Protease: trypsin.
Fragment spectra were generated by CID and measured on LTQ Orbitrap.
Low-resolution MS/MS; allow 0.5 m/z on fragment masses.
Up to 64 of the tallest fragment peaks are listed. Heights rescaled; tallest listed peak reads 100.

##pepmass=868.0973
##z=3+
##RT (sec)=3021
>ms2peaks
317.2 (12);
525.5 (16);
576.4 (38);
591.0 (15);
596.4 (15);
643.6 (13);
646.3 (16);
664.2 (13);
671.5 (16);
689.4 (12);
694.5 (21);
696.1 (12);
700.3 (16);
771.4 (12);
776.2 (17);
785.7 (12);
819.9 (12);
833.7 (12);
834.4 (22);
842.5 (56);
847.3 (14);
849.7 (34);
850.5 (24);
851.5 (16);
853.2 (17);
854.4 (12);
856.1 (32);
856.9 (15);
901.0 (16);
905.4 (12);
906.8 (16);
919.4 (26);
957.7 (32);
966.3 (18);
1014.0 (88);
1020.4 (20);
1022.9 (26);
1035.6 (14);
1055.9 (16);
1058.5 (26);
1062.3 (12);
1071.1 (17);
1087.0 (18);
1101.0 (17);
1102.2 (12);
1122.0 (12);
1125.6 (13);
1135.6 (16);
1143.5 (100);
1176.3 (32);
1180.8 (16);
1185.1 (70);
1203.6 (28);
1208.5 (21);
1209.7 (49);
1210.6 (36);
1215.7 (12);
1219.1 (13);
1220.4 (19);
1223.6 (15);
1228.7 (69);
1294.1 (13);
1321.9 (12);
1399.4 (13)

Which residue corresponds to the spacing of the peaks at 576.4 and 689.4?
The difference is 113.0, which corresponds to leucine or isoleucine (L/I), residue mass 113.1.

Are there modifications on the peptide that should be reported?
No modifications to list.

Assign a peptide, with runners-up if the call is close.
YTDEGASHVAAIIAGNLETLNEVSK
Est. probability: 90%

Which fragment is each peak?
576.4 y5 | 689.4 y6 | 694.5 y13++ | 700.3 b14++ | 842.5 b17++ | 919.4 y8 | 957.7 b19++ | 1014.0 b20++ | 1071.1 b21++ | 1135.6 b22++ | 1176.3 b23-H2O++ | 1185.1 b23++ | 1203.6 y11 | 1215.7 b12 | 1228.7 b24++

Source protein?
Methyl-accepting chemotaxis protein (tap_16, A0A1F2PI60, Acetobacterium wieringae), residues 73 to 97 (not unique: other genes encoding it, 1).

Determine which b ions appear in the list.
b12, b14, b17, b19, b20, b21, b22, b23 and b24.

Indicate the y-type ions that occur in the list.
y5, y6, y8, y11 and y13.